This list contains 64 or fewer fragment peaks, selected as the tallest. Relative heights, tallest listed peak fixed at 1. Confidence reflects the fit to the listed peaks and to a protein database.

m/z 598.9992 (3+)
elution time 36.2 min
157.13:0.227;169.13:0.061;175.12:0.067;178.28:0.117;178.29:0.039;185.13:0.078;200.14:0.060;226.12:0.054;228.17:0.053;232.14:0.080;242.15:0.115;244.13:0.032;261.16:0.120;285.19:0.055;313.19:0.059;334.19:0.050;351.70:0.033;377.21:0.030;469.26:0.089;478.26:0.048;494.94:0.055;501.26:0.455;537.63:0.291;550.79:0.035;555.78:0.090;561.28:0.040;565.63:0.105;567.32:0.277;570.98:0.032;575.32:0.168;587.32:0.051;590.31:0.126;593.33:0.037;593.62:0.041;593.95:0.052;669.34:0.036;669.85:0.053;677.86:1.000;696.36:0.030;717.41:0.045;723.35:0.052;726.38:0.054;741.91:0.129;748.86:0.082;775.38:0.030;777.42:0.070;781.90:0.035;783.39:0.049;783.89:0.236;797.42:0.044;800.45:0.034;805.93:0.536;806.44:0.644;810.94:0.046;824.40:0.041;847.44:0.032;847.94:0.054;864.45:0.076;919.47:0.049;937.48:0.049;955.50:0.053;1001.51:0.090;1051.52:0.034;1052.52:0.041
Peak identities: {"175.12": "y1", "351.70": "y5++", "677.86": "y11++", "741.91": "y12++", "777.42": "y13++", "805.93": "y14++", "537.63": "y14+++", "575.32": "y15+++", "185.13": "b2", "242.15": "b3", "313.19": "b4", "810.94": "b15++", "669.34": "y11-NH3++", "797.42": "y14-NH3++", "261.16": "b6-NH3++", "157.13": "a2", "285.19": "a4", "593.33": "precursor-NH3+++", "669.85": "y11-NH3++ M+1", "806.44": "y14++ M+1"}
Peptide call: ALGAKPQINAEEEIRR - 90%
Modified residues: none
Error: +0.5 ppm
Cleavages seen: 7 of 15
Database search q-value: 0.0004
Precursor neutral mass: 1793.976 Da

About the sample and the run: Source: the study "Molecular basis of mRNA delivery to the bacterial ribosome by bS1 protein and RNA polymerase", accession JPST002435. Source organism: Escherichia coli. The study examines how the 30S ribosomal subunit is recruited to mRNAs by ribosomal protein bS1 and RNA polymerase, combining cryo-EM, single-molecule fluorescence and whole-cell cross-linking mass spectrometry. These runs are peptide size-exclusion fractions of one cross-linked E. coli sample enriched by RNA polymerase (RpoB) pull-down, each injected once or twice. Sample details: fraction: peptide SEC fraction 11. Protease: trypsin. Spectrometer: Orbitrap Fusion Lumos.